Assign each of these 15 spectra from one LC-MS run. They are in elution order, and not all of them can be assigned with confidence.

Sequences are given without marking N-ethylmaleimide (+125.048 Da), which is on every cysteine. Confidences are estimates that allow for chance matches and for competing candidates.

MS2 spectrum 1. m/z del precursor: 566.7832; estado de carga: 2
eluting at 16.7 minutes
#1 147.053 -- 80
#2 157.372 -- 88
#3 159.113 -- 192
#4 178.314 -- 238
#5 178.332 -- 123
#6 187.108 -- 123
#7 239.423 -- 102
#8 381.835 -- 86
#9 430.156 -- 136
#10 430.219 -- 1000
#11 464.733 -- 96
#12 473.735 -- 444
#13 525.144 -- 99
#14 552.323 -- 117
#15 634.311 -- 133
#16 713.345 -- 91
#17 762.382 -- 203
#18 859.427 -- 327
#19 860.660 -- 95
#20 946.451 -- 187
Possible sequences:
  SVSPGASSSTPR [high, 90%]
PTMs: none; Monoisotopic mass: 1131.5520 Da
Identified fragments: 430.219: y9++, 473.735: y10++, 859.427: y9+, 762.382: y8+, 159.113: a2+, 946.451: y10+, 634.311: y6+, 187.108: b2+, 464.733: y10-H2O++

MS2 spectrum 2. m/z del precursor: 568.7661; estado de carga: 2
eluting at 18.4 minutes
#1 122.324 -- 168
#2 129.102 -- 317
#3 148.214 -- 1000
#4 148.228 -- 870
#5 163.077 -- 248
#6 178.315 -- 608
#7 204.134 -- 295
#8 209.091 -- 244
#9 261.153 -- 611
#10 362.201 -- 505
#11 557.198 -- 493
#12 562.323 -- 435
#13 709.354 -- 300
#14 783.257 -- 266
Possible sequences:
  EPSNM[Oxidation]SLTGGK [very high, 98%]
PTMs: oxidation on M5; Monoisotopic mass: 1135.5179 Da
Identified fragments: 261.153: y3+, 362.201: y4+, 557.198: b5-H2O+, 562.323: y6+, 129.102: y1-H2O+, 709.354: y7+, 204.134: y2+, 209.091: b2-H2O+

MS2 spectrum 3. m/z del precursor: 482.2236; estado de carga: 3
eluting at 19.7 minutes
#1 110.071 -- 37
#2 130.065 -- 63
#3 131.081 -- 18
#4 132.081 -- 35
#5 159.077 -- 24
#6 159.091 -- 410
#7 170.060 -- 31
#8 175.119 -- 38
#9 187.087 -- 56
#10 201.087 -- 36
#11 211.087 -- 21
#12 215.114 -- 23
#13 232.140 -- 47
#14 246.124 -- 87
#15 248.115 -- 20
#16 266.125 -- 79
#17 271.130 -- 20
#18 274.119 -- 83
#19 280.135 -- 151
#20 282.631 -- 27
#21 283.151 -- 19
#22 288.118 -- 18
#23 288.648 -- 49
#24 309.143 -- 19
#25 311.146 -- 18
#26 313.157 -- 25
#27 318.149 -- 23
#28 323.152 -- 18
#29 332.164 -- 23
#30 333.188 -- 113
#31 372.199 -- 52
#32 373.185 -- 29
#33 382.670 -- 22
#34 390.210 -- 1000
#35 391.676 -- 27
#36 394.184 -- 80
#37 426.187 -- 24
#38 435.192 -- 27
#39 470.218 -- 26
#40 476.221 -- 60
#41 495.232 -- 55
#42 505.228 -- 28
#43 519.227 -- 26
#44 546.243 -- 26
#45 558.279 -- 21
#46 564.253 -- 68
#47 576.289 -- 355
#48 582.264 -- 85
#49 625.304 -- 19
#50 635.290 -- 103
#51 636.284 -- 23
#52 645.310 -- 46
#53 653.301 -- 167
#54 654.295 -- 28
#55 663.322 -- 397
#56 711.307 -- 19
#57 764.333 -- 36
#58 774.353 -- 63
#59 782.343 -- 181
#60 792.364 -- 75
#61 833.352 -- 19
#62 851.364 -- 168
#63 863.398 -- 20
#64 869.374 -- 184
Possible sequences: unidentified

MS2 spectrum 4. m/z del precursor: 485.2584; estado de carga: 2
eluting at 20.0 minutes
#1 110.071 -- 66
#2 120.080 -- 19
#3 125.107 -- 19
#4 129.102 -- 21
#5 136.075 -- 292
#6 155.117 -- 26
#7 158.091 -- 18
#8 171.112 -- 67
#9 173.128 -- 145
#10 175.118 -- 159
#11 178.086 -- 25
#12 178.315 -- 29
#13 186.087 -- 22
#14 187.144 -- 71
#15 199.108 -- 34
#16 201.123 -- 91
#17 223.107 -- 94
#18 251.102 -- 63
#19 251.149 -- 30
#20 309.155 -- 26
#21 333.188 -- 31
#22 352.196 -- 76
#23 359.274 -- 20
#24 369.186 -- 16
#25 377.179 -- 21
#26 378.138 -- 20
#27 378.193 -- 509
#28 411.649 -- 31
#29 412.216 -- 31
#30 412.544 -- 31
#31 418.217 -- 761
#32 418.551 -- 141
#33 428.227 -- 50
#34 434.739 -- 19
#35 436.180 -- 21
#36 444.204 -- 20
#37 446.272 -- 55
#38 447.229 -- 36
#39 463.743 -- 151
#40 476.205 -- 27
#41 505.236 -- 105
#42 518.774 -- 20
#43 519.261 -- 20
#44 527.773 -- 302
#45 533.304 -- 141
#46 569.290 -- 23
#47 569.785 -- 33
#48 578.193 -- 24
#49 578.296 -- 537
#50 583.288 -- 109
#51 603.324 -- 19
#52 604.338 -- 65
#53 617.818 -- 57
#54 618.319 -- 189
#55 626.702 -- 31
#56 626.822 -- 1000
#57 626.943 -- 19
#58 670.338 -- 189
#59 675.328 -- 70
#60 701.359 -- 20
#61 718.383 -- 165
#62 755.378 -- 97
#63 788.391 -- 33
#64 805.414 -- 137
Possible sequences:
  TLHLQSDR [high, 90%]
PTMs: none; Monoisotopic mass: 968.5039 Da
Identified fragments: 378.193: y6++, 618.319: y5+, 175.118: y1+, 505.236: y4+, 755.378: y6+, 352.196: b3+, 187.144: a2+, 110.071: imm. H, 377.179: y3+, 434.739: y7++, 158.091: y1-NH3+, 369.186: y6-H2O++
Probable second peptide in the scan: YSNASLASR [z=2] - 251.102: b2+, 333.188: y3+, 436.180: b4+, 446.272: y4+, 533.304: y5+, 604.338: y6+, 718.383: y7+, 805.414: y8+

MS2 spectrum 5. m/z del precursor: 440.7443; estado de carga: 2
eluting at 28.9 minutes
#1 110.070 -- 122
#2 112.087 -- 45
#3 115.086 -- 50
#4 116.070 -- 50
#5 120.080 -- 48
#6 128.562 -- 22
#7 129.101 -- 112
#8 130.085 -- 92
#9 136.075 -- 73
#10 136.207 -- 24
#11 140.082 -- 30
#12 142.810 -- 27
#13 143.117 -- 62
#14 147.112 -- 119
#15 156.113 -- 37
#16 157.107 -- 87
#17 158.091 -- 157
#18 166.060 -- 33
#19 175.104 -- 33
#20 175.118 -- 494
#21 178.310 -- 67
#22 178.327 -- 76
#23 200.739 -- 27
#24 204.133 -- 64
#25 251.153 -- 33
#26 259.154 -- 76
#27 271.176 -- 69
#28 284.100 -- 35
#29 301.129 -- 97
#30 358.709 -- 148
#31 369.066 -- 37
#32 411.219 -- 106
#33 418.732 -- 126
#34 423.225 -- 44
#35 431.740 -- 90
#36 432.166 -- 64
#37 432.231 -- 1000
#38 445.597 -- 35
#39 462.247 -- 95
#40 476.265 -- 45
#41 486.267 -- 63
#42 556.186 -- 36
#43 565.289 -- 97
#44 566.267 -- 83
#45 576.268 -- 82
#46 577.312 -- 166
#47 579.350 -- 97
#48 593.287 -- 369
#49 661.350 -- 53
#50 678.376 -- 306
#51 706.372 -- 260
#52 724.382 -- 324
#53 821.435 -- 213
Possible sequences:
  RFTGMIR [very high, 98%]
PTMs: none; Monoisotopic mass: 879.4749 Da
Identified fragments: 432.231: p-NH3++, 175.118: y1+, 593.287: b5+, 724.382: y6+, 678.376: a6+, 706.372: b6+, 577.312: y5+, 158.091: y1-NH3+, 565.289: a5+, 462.247: b4+, 431.740: p-H2O++, 157.107: y1-H2O+, 271.176: y2-NH3+, 120.080: imm. F, 476.265: y4+, 112.087: imm. R-NH3

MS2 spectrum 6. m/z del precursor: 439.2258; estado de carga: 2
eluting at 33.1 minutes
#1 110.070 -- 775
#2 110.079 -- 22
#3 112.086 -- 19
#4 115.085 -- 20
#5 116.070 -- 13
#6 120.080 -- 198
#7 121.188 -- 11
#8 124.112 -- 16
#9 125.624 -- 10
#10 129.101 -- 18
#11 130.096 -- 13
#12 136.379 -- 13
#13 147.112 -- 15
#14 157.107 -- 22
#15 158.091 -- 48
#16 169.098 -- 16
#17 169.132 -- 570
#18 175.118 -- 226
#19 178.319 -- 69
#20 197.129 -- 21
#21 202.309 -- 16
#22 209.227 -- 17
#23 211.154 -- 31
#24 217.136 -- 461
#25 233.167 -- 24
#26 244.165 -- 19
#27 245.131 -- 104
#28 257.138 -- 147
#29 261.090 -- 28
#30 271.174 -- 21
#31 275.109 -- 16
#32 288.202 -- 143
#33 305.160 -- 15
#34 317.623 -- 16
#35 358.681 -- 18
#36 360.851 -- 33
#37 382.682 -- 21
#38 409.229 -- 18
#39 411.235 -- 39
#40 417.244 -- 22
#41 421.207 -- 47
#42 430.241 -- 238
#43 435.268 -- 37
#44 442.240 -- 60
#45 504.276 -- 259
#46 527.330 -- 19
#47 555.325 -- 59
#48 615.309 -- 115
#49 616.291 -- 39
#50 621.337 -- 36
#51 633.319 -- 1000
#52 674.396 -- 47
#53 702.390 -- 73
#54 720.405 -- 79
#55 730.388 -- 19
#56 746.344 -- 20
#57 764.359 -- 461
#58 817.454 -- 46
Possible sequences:
  LMESELR [high, 95%]
PTMs: none; Monoisotopic mass: 876.4375 Da
Identified fragments: 633.319: y5+, 764.359: y6+, 217.136: a2+, 504.276: y4+, 175.118: y1+, 288.202: y2+, 615.309: y5-H2O+, 245.131: b2+, 158.091: y1-NH3+, 616.291: y5-NH3+, 261.090: internal-ME, 157.107: y1-H2O+, 417.244: y3+, 271.174: y2-NH3+, 382.682: y6++, 746.344: y6-H2O+, 112.086: imm. R-NH3

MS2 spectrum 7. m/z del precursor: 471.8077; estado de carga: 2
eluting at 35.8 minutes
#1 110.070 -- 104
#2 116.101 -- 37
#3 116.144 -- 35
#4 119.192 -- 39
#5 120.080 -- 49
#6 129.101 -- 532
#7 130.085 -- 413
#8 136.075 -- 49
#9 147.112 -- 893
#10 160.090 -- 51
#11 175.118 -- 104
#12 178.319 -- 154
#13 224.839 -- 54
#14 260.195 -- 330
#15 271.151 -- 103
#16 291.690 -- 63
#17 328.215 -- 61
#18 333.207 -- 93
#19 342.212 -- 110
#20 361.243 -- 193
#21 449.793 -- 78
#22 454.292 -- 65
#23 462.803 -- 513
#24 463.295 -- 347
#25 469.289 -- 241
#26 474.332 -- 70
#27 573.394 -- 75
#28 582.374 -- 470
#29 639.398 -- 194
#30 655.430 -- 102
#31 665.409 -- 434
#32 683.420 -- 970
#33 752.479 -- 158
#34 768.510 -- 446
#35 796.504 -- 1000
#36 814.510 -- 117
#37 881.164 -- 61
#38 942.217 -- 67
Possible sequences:
  NRVVLTLK [high, 90%]
PTMs: none; Monoisotopic mass: 941.6022 Da
Identified fragments: 796.504: b7+, 683.420: b6+, 147.112: y1+, 129.101: y1-H2O+, 462.803: p-H2O++, 582.374: b5+, 768.510: a7+, 665.409: b6-H2O+, 130.085: y1-NH3+, 463.295: p-NH3++, 260.195: y2+, 469.289: b4+, 361.243: y3+, 342.212: b6++, 271.151: b2+, 655.430: y6-NH3+, 333.207: b6-H2O++, 573.394: y5+, 474.332: y4+, 291.690: b5++

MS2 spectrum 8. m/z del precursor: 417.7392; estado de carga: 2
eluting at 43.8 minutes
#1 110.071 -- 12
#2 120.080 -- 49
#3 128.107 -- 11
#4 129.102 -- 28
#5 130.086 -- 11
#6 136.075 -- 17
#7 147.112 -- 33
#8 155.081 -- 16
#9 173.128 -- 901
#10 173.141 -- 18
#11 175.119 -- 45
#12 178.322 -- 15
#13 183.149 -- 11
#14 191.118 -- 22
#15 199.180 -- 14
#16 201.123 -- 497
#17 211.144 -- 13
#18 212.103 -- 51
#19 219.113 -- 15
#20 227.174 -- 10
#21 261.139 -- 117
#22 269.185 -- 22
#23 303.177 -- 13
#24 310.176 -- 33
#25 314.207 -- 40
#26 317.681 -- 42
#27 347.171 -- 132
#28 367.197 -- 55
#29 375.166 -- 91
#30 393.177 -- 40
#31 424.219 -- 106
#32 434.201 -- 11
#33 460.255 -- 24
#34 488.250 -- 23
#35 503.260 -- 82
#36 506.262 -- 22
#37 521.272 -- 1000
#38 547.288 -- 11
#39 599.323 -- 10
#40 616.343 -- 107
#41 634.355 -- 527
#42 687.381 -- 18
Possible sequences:
  LSLPNYK [moderate, 70%]
Identified fragments: 521.272: y4+, 173.128: a2+, 634.355: y5+, 201.123: b2+, 261.139: y4++, 424.219: y3+, 375.166: internal-PNY, 503.260: y4-H2O+, 212.103: internal-PN, 317.681: y5++, 314.207: b3+, 147.112: y1+, 310.176: y2+, 129.102: y1-H2O+, 488.250: internal-LPNY, 136.075: imm. Y, 211.144: internal-LP, 130.086: y1-NH3+, 183.149: internal-LP-CO

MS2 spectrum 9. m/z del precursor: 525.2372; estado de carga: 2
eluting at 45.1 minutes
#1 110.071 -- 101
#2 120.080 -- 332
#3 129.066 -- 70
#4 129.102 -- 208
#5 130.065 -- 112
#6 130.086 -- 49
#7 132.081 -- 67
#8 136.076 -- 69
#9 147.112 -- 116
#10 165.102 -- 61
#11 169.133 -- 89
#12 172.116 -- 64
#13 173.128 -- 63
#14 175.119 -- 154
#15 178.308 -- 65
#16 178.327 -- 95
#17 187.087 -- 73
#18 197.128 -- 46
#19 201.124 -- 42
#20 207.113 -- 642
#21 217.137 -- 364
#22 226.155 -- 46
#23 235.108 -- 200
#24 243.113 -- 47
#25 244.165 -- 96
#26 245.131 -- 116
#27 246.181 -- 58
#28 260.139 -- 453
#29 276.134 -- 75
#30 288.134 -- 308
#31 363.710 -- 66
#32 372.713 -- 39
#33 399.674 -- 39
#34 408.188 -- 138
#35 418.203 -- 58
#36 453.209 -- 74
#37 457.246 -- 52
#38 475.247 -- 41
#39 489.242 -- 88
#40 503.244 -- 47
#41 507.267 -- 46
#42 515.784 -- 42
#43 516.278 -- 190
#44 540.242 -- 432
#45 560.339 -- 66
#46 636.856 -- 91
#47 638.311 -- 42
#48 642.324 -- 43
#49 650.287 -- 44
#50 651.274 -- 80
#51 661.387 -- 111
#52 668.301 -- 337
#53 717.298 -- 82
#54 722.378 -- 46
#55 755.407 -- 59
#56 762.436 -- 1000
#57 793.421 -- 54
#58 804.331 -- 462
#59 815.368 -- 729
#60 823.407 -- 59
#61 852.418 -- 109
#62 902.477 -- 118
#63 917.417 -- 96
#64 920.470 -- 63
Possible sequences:
  SFFQSYDR [high, 90%]
PTMs: none; Monoisotopic mass: 1048.4614 Da
Identified fragments: 815.368: y6+, 207.113: a2+, 540.242: y4+, 668.301: y5+, 120.080: imm. F, 235.108: b2+, 175.119: y1+, 408.188: y6++, 651.274: y5-NH3+, 453.209: y3+, 136.076: imm. Y, 650.287: y5-H2O+, 399.674: y6-NH3++

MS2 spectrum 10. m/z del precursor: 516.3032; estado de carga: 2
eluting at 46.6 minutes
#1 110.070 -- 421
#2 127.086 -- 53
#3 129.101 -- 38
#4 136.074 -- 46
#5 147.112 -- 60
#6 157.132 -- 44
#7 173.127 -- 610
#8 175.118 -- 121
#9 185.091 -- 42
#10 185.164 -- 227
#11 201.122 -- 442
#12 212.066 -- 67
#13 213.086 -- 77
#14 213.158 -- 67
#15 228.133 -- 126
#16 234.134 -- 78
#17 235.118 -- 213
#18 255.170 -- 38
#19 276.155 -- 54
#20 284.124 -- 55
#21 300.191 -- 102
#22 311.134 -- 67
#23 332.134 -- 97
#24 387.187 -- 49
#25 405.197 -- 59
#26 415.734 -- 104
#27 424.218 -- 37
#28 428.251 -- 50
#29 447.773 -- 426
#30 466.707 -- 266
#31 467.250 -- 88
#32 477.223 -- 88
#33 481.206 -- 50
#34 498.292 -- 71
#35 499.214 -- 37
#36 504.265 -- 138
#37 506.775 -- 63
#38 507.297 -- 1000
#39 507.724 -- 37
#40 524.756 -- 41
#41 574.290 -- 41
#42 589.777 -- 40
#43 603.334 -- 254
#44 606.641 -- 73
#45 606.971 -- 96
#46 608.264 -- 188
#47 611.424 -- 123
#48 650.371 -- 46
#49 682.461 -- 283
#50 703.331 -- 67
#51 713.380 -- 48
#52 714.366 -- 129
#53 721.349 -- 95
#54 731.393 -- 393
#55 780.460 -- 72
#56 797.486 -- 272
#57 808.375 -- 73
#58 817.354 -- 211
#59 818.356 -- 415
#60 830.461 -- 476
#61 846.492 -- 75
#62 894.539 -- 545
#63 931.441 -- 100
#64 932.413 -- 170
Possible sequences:
  HPDAPLLLR [high, 85%]
PTMs: none; Monoisotopic mass: 1030.5924 Da
Identified fragments: 507.297: p-H2O++, 894.539: y8+, 447.773: y8++, 110.070: imm. H, 682.461: y6+, 797.486: y7+, 235.118: b2+, 611.424: y5+, 175.118: y1+, 332.134: b3-H2O+, 780.460: y7-NH3+, 284.124: internal-PDA

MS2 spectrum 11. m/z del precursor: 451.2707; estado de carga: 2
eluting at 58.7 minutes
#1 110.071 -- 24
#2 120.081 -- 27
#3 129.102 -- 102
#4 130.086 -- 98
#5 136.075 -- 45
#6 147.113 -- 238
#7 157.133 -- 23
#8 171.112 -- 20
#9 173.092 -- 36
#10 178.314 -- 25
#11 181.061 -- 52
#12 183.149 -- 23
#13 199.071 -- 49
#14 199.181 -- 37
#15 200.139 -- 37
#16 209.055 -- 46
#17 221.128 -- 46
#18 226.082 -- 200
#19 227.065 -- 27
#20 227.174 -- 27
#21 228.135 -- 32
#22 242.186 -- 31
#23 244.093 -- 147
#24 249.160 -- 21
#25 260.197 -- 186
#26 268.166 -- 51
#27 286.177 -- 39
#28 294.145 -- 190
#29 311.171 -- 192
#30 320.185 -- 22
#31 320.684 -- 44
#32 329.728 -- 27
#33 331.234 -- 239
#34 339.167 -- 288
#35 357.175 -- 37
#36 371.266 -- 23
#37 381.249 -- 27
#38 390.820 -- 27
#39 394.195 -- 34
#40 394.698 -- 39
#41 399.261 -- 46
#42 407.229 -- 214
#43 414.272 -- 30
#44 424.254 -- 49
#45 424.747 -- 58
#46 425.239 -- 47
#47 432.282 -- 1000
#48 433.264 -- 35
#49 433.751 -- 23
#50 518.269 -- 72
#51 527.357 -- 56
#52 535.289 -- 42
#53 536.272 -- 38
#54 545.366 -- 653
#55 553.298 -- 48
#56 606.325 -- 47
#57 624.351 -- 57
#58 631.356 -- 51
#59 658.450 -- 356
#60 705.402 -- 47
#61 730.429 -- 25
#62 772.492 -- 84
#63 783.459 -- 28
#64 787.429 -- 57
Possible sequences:
  ENLLTALK [very high, 99%]
PTMs: none; Monoisotopic mass: 900.5280 Da
Identified fragments: 432.282: y4+, 545.366: y5+, 658.450: y6+, 339.167: b3-H2O+, 331.234: y3+, 147.113: y1+, 226.082: b2-H2O+, 260.197: y2+, 244.093: b2+, 129.102: y1-H2O+, 130.086: y1-NH3+, 772.492: y7+, 527.357: y5-H2O+, 268.166: internal-LTA-H2O, 553.298: b5-H2O+, 399.261: internal-LLTA, 286.177: internal-LTA, 200.139: internal-NL-CO, 199.181: internal-LL-CO, 357.175: b3+, 173.092: internal-TA, 228.135: internal-NL, 242.186: y2-H2O+, 414.272: y4-H2O+, 227.174: internal-LL, 329.728: y6++, 227.065: b2-NH3+

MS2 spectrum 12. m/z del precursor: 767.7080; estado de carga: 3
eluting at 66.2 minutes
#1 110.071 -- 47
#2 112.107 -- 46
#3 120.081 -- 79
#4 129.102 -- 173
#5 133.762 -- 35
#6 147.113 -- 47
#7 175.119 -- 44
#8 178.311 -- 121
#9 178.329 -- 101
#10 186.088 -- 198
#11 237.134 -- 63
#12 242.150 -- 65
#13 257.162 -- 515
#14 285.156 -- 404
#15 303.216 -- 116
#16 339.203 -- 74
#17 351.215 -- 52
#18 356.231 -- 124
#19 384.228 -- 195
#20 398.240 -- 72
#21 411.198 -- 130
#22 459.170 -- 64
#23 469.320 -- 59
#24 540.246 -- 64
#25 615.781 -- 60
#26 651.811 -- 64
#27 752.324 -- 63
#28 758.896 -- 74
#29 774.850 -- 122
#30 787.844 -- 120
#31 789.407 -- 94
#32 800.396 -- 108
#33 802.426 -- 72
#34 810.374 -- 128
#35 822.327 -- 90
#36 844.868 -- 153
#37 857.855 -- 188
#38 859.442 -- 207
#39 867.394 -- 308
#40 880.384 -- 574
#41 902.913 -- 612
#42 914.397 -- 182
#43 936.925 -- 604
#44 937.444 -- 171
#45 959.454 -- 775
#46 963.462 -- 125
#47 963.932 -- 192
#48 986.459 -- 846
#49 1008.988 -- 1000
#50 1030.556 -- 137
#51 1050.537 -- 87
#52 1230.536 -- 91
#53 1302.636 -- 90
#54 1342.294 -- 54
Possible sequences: no peptide assigned

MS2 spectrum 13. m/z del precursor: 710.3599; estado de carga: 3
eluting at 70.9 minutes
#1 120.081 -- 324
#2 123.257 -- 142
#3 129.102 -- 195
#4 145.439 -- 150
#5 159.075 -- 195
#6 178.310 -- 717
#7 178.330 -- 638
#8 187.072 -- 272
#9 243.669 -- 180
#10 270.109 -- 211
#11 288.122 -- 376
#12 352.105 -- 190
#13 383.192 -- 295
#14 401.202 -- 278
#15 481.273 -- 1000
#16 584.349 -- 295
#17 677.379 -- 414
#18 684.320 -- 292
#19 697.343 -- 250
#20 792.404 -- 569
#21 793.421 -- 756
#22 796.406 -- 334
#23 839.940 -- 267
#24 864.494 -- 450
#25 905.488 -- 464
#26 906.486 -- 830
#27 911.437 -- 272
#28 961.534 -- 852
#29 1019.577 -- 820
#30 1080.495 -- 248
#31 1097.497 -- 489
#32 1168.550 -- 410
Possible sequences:
  ADARPWVEGDAPADAVFTIK [high, 90%]
PTMs: none; Monoisotopic mass: 2128.0589 Da; From protein: Tyrosine--tRNA ligase (FGENESH: predicted gene_9.331, A0A0K3CHC7); Taxon: Rhodotorula toruloides
Identified fragments: 481.273: y9++, 961.534: y9+, 1097.497: b10+, 864.494: y8+, 1168.550: b11+, 796.406: b7+, 120.081: imm. F, 187.072: b2+, 697.343: b6+, 1080.495: b10-NH3+, 129.102: y1-H2O+, 159.075: a2+
Probable second peptide in the scan: GETLLLDGQFVAR [z=2] - 288.122: b3+, 401.202: b4+, 677.379: y6+, 792.404: y7+, 905.488: y8+

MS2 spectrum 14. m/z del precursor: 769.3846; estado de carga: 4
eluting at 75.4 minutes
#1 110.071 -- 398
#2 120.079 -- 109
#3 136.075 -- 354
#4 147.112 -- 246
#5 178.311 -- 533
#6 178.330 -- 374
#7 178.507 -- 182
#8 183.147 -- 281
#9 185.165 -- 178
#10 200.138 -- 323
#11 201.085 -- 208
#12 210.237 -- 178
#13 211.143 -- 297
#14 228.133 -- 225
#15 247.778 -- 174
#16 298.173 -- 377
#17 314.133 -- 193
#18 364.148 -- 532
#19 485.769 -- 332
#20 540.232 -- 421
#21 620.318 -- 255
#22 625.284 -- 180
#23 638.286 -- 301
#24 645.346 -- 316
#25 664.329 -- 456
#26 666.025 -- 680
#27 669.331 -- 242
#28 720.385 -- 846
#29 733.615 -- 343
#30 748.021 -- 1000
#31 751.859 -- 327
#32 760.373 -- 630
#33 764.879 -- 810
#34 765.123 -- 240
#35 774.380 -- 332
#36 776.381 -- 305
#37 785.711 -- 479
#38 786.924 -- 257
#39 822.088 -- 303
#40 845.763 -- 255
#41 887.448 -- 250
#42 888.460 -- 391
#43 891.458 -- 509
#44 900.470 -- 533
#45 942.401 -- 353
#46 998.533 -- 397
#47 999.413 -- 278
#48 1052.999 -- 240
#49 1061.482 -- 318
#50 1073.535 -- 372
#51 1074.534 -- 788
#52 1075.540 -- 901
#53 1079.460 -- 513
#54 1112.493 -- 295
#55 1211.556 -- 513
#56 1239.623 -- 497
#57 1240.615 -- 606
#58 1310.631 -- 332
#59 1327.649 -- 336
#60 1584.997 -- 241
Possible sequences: unidentified

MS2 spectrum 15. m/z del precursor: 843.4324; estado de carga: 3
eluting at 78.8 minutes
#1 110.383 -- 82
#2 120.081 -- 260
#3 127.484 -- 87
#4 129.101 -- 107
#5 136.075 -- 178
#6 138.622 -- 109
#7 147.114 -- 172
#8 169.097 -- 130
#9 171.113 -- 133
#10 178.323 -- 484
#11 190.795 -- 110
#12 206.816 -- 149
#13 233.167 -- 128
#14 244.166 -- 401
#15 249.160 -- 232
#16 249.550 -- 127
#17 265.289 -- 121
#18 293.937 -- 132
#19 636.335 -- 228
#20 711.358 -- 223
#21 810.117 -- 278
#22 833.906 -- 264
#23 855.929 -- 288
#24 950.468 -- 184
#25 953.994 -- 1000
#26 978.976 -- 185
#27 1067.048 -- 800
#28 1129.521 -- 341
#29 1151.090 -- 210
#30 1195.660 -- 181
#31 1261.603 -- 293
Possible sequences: unknown

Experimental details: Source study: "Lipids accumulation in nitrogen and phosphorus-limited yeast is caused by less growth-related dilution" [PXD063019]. Species in the dataset: Yarrowia lipolytica and Rhodotorula toruloides. The sample: strain: IFO0880; material: cells; method: label-free data-dependent acquisition, Orbitrap Fusion Lumos. The sample was digested using trypsin. Fragmentation: HCD.